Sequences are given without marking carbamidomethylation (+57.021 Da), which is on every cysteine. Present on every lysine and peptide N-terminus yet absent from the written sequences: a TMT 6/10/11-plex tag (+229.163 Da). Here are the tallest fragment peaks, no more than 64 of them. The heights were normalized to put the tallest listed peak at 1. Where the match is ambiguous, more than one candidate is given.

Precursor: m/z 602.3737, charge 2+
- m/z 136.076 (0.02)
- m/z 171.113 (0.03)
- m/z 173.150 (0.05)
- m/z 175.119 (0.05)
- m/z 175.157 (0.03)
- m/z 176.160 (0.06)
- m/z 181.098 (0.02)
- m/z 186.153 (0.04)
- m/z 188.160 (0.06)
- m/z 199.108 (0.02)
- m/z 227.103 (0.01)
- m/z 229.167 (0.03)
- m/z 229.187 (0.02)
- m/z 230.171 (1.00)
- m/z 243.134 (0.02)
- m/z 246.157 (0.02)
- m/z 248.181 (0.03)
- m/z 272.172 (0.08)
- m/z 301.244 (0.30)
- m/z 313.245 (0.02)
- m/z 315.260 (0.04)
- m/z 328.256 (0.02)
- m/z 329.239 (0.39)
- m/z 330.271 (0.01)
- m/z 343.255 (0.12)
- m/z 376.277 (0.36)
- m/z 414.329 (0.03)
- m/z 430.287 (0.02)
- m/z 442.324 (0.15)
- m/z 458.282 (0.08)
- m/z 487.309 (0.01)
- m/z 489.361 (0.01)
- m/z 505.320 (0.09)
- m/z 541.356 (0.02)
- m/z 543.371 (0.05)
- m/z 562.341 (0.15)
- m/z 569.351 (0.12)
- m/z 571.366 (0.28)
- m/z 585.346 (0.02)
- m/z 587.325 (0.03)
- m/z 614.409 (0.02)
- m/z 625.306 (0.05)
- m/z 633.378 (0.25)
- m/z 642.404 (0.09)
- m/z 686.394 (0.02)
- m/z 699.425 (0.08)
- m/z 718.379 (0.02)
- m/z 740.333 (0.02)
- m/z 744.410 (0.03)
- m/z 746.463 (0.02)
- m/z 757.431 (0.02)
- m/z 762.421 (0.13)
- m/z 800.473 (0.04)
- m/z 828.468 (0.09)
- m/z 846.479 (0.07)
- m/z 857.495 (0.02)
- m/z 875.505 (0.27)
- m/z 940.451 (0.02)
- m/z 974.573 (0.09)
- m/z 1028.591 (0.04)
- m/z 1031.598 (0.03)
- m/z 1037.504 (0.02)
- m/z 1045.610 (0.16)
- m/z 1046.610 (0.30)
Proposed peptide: VLEAGEK (firm)
Calculated monoisotopic mass: 1202.7276 Da
Share of listed intensity explained: 66%
Ions assigned: 376.28 -> y1 +K, 505.32 -> y2 +E, 562.34 -> y3 +G, 633.38 -> y4 +A, 762.42 -> y5 +E, 875.51 -> y6 +L, 329.24 -> b1 +V, 442.32 -> b2 +L, 571.37 -> b3 +E, 642.40 -> b4 +A, 699.43 -> b5 +G, 828.47 -> b6 +E, 487.31 -> y2-18, 744.41 -> y5-18, 857.50 -> y6-18, 301.24 -> a1, 414.33 -> a2, 543.37 -> a3, 614.41 -> a4, 800.47 -> a6, 243.13 -> int LE, 230.17 -> tag ion

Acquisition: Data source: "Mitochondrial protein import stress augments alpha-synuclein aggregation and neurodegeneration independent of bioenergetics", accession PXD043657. Organism of origin: Mus musculus. The sample: material: spinal cord, Triton X-100 insoluble fraction; extract: 0.5% Triton X-100 insoluble fraction. Protease used: trypsin. Instrument | Orbitrap Fusion Lumos.